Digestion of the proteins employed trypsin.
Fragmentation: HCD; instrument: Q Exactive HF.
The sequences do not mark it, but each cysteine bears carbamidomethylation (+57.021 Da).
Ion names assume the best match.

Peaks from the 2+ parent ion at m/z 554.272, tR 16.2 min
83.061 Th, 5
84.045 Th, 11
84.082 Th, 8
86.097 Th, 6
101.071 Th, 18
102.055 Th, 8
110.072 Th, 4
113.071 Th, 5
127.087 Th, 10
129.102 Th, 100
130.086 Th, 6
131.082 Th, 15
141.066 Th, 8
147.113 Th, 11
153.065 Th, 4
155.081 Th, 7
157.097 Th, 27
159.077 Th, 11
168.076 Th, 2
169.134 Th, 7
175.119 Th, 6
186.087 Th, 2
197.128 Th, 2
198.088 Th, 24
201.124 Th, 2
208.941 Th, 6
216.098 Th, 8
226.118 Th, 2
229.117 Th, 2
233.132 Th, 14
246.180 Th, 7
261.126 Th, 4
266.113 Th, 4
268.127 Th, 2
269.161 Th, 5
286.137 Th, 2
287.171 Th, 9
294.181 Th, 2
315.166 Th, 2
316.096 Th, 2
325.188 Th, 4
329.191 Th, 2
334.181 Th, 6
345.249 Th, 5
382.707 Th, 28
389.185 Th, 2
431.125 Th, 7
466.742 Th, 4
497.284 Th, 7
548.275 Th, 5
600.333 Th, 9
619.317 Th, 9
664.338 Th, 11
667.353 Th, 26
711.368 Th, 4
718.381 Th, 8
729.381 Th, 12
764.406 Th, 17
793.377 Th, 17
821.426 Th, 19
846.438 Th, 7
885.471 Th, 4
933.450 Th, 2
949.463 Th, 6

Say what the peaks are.
y1-H2O at 129.10, b3-H2O at 198.09, y7 at 793.38, a2 at 131.08, y7-CH4SO at 729.38, b2 at 159.08, y6 at 664.34, immonium E-H2O at 84.05, y1 at 147.11, a4 at 287.17, y6-CH4SO at 600.33, immonium K-NH3 at 84.08, b3 at 216.10, immonium E at 102.06, b2-H2O at 141.07, y2 at 246.18, y9 at 949.46, y1-NH3 at 130.09, y3 at 345.25, y9-CH4SO at 885.47, internal GVE-H2O at 268.13, b4 at 315.17, internal GVE at 286.14

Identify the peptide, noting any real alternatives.
ASGVEGM(+15.99)DVVK - 0.99

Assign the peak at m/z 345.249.
m/z: 345.249 | Ion: y3 | Description: the last 3 residues (VVK), charge 1+

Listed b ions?
b2, b3 and b4.

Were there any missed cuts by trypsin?
It has none.

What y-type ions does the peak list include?
y1, y2, y3, y6, y7 and y9.